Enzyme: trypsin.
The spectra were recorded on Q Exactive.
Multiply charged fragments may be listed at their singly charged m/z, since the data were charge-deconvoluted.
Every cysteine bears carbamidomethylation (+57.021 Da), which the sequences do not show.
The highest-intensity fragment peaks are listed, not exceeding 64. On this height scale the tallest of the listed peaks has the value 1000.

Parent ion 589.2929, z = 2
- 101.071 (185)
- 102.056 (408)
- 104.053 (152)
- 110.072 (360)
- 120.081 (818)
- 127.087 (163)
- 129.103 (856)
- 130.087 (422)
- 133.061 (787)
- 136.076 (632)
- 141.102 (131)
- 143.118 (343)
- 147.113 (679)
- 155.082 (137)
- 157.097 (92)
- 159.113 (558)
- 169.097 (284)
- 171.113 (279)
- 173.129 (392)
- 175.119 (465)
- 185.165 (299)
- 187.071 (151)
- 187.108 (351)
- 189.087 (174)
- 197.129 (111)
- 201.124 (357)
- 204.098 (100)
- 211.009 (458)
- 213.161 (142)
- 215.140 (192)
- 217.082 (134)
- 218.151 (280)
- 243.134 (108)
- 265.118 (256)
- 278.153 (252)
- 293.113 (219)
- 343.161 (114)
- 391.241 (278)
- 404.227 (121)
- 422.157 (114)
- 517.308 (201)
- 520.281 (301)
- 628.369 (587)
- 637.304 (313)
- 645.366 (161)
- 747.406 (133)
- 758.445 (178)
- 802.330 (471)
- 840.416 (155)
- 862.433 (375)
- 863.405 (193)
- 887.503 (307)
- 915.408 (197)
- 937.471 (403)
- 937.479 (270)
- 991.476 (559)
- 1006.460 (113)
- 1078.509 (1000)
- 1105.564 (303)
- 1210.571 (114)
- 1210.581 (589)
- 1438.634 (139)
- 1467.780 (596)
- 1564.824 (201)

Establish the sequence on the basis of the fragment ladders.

The precursor has m/z 589.2929 and charge 2+, which gives a neutral mass of 1176.571 Da.

From a start of water plus a proton (19.018), the y ions read from the C-terminal end:
y1 147.113: +128.095 = K
y2 278.153: +131.040 = M
y3 391.241: +113.088 = L/I
y4 520.281: +129.040 = E
y6 747.406: +227.125 = a gap that fits A + R, or L/I + N, or Q + V (order open)
y7 862.433: +115.027 = D
y8 991.476: +129.043 = E
y9 1078.509: +87.033 = S
The gap from the last y ion to the whole peptide (MH+) is 99.07, which corresponds to V

Together the steps give VSED<227.125>ELMK, with each open stretch written as its mass. L = Leu or Ile.

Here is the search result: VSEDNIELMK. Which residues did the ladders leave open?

- NI: calculated 227.127, observed 227.125
The whole peptide comes to 1176.570 Da, against 1176.571 measured.

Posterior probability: 99%
Fragment matches: y9 (1078.51) | y1-18 (129.10) | y1 (147.11) | y8 (991.48) | a2 (159.11) | y1-17 (130.09) | immonium E (102.06) | y7 (862.43) | b2 (187.11) | y4 (520.28) | b2-18 (169.10) | y3 (391.24) | y2 (278.15) | immonium M (104.05) | y6 (747.41) | internal DNI (343.16)